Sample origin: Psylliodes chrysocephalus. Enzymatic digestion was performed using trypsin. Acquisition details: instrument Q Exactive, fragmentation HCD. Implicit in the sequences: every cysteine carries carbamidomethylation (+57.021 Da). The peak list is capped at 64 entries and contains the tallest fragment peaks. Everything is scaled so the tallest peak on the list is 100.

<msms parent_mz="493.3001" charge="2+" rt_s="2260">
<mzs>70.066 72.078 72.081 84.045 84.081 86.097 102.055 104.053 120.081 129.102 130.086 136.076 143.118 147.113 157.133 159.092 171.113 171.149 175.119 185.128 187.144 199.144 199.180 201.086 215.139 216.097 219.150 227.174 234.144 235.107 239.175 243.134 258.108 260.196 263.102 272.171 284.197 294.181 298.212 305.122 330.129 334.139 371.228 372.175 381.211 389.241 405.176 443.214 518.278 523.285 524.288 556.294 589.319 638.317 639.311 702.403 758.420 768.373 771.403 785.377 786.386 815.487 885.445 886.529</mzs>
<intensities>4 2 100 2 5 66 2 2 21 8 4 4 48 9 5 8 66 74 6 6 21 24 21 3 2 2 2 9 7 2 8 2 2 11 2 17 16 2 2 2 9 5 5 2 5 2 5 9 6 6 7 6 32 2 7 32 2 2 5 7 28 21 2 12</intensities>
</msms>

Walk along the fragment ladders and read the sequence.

The precursor ion (m/z 493.3001, charge 2+) has a neutral mass of 984.586 Da.

y ladder (C-terminus first), start = water + proton (19.018):
y1 147.113: +128.095 = K
y2 260.196: +113.083 = L/I
y3 389.241: +129.045 = E
y4 518.278: +129.037 = E
y5 589.319: +71.041 = A
y6 702.403: +113.084 = L/I
y7 815.487: +113.084 = L/I
y8 886.529: +71.042 = A
How far from the last y ion to MH+? 99.06 = V

b ladder, read from the N-terminal end, beginning with a proton (1.007):
b2 171.113: +170.106 = a gap that could be A + V, or G + L/I
b3 284.197: +113.084 = L/I

Record: peptide VALLAEEIK, matched; mass 984.586 Da, calculated. Telling L from I takes more than these masses.

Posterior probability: 0.99
Assigned peaks: 72.081 -> imm(V); 84.045 -> imm(E-18); 84.081 -> imm(K-17); 86.097 -> imm(L/I); 102.055 -> imm(E); 129.102 -> y1-18; 130.086 -> y1-17; 143.118 -> a2; 147.113 -> y1; 157.133 -> int(AL-28); 171.113 -> b2; 185.128 -> int(AL); 199.180 -> int(LL-28); 201.086 -> int(AE); 215.139 -> int(EI-28); 227.174 -> int(LL); 243.134 -> int(EI); 260.196 -> y2; 284.197 -> b3; 298.212 -> int(ALL); 330.129 -> int(AEE); 371.228 -> y3-18; 372.175 -> int(EEI); 389.241 -> y3; 443.214 -> int(LAEE); 518.278 -> y4; 589.319 -> y5; 702.403 -> y6; 815.487 -> y7; 886.529 -> y8